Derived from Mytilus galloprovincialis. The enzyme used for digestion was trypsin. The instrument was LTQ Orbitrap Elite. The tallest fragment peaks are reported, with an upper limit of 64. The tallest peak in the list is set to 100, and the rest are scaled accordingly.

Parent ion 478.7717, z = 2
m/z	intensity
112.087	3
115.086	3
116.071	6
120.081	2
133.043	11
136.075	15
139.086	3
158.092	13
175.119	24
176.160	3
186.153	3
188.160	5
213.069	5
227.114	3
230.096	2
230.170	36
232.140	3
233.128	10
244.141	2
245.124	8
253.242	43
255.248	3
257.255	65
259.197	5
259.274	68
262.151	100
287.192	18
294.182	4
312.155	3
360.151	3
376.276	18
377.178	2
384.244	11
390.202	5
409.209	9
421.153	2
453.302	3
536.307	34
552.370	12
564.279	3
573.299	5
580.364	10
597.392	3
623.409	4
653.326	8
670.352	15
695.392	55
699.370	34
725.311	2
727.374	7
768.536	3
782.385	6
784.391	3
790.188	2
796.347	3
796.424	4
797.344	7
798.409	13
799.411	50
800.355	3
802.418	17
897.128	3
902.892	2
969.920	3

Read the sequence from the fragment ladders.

Precursor m/z 478.7717, charge 2+, neutral mass 955.529 Da.

Series: y; read from: C-terminus; start: water plus a proton (19.018):
y1 175.119: +156.101 = R
y2 262.151: +87.032 = S
y3 377.178: +115.027 = D
y5 573.299: +196.121 = tentatively P + V, order unknown
y6 670.352: +97.053 = P
What remains between the final y ion and the whole peptide (MH+)? 286.18 = G with the terminal +229.16

From the N-terminus, the b series, with one proton (1.007) as its origin:
b1 287.192: +286.185 = G with the terminal +229.16
b2 384.244: +97.052 = P
b4 580.364: +196.120 = tentatively P + V, order unknown
b5 695.392: +115.028 = D
(MH+ - H2O) less the final b ion: 243.13 = tentatively R + S, order unknown

These steps get as far as (tmt)-GP<196.120>DSR, leaving the gaps open.

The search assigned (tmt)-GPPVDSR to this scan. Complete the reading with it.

PV accounts for the 196.120 gap (calc. 196.121).
The whole peptide comes to 955.529 Da, against 955.529 measured.

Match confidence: 95%
Fragment annotation: 112.087 is imm R-NH3; 158.092 is y1-NH3; 175.119 is y1; 230.170 is intact tag; 244.141 is y2-H2O; 245.124 is y2-NH3; 259.197 is a1; 262.151 is y2; 287.192 is b1; 294.182 is internal PPV; 312.155 is internal PVD; 360.151 is y3-NH3; 377.178 is y3; 384.244 is b2; 409.209 is internal PPVD; 453.302 is a3; 552.370 is a4; 573.299 is y5; 580.364 is b4; 653.326 is y6-NH3; 670.352 is y6; 695.392 is b5